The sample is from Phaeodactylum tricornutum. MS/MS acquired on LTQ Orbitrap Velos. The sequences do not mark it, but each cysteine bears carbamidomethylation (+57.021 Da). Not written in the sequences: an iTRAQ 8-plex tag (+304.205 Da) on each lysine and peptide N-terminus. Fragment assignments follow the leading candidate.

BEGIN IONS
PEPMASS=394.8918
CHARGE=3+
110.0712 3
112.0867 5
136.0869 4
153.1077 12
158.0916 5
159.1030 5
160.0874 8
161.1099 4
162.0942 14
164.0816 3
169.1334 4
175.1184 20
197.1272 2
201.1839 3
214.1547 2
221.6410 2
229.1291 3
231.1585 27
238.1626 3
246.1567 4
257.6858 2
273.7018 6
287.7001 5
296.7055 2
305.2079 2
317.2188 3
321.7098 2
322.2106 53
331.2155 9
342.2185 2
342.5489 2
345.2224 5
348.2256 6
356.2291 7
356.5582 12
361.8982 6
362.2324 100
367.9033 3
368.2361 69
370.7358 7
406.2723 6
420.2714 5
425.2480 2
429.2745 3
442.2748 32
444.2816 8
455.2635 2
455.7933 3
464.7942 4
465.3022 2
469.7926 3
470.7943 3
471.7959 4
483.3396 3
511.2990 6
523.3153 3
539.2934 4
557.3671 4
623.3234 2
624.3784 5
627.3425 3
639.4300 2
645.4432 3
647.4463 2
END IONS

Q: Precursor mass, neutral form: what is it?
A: The expression (m/z − 1.00728) × 3 evaluates to 1181.654 Da.

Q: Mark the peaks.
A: 175.12 is y1 +R; 246.16 is y2 +A; 345.22 is y3 +V; 442.27 is y4 +P; 221.64 is y4++; 231.16 is b1++ +R; 287.70 is b2++ +L; 158.09 is y1-NH3; 229.13 is y2-NH3; 425.25 is y4-NH3; 511.30 is y5-H3PO4; 624.38 is y6-H3PO4; 557.37 is b2-NH3; 322.21 is b3-H3PO4++; 370.74 is b4-H3PO4++; 420.27 is b5-H3PO4++; 455.79 is b6-H3PO4++; 362.23 is parent-H3PO4+++; 169.13 is internal PV-CO; 197.13 is internal PV; 112.09 is imm. R-NH3; 305.21 is whole tag

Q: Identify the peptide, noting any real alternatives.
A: RLS(ph)PVAR (confidence 99%)

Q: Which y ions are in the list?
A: y1, y2, y3 and y4.